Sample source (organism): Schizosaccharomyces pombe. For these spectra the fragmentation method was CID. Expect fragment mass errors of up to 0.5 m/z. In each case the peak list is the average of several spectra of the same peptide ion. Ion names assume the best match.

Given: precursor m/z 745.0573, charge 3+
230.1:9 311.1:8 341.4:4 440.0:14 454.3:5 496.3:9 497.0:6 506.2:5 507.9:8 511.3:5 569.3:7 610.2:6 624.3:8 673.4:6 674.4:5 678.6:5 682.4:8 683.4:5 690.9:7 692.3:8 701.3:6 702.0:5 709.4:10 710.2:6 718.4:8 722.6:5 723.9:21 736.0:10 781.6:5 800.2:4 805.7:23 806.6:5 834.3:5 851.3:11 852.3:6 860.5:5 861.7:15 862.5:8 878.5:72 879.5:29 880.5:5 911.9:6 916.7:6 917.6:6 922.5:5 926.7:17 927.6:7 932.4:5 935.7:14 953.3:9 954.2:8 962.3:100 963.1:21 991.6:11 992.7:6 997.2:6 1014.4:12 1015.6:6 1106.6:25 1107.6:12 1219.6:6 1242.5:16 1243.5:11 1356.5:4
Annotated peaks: 454.3 = y4; 569.3 = y5; 682.4 = y6; 878.5 = y8; 440.0 = y8^2+; 991.6 = y9; 496.3 = y9^2+; 1106.6 = y10; 1219.6 = y11; 692.3 = y12^2+; 805.7 = y14^2+; 926.7 = y16^2+; 962.3 = y17^2+; 311.1 = b2; 511.3 = b4; 624.3 = b5; 851.3 = b7; 1014.4 = b8; 1242.5 = b10; 860.5 = y8-H2O; 917.6 = y16-H2O^2+; 834.3 = b7-NH3; 709.4 = a6; 683.4 = y6 13C; 852.3 = b7 13C; 879.5 = y8 13C; 992.7 = y9 13C; 1107.6 = y10 13C; 1243.5 = b10 13C
First choice: YM[Oxidation]AELLNYIDLPVLDLHGK - high
Molecular formula: C103H161N23O30S; Intensity explained: 64%; From protein: ATP-dependent RNA helicase has1 (has1, Q09916); Protein positions: 351-369; Taxon: Schizosaccharomyces pombe; Order not fixed by the main ion series: Y1-M2, L6-N7, P12-V13, L16-K19